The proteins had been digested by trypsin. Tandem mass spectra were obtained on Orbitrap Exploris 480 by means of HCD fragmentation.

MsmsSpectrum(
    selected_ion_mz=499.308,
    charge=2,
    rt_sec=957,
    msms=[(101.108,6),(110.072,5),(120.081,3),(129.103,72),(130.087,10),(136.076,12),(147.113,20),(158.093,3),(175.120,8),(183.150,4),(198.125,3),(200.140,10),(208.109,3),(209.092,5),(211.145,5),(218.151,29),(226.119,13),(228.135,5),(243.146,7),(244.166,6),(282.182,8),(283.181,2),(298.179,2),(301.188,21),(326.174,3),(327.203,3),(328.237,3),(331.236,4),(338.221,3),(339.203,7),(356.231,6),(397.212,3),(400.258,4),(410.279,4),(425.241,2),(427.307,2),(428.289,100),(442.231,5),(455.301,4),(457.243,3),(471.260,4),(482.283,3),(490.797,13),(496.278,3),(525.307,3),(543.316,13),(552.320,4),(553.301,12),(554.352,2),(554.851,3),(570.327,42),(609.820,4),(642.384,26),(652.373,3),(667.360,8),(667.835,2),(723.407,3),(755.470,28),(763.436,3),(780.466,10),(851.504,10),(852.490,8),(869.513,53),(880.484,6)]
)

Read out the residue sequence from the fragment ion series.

Precursor m/z = 499.308, charge = 2+, neutral mass = 996.601 Da.

The y series goes from the C-terminus, and its starting value is water plus a proton (19.018):
y1 147.113: +128.095 = K
y2 218.151: +71.038 = A
y3 331.236: +113.085 = L/I
y4 428.289: +97.053 = P
y5 543.316: +115.027 = D
y6 642.384: +99.068 = V
y7 755.470: +113.086 = L/I
y8 869.513: +114.043 = N
Taking the last y ion from MH+ leaves 128.10 = K

From the N-terminus, the b series, with one proton (1.007) as its origin:
b2 243.146: +242.139 = maybe E + L/I, or K + N; order not shown
b3 356.231: +113.085 = L/I
b4 455.301: +99.070 = V
b5 570.327: +115.026 = D
b7 780.466: +210.139 = maybe L/I + P; order not shown
b8 851.504: +71.038 = A
The last b ion falls 128.09 short of MH+ minus water, which corresponds to K

The assignment is KNIVDPLAK, and calculation gives its mass as 996.597 Da. Telling L from I takes more than these masses.

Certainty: near certain
Matched peaks:
- y4, 428.289
- y1-H2O, 129.103
- y8, 869.513
- b5, 570.327
- y2, 218.151
- y7, 755.470
- y6, 642.384
- y1, 147.113
- p-NH3(2+), 490.797
- y5, 543.316
- b2-NH3, 226.119
- b5-NH3, 553.301
- b7, 780.466
- y2-H2O, 200.140
- b8, 851.504
- y1-NH3, 130.087
- internal-PLA, 282.182
- y8-NH3, 852.490
- b2, 243.146
- b3-NH3, 339.203
- a1, 101.108
- b3, 356.231
- internal-PL, 211.145
- internal-NIVD, 442.231
- internal-NI, 228.135
- internal-PL-CO, 183.150
- b4, 455.301
- y3, 331.236
- b5-H2O, 552.320
- y4-H2O, 410.279
- internal-DPL, 326.174
- y5-H2O, 525.307
- b3-H2O, 338.221
- internal-DPLA, 397.212
- a3, 328.237
- b7-NH3, 763.436
- internal-NIV, 327.203
- a4, 427.307
- internal-IVDP, 425.241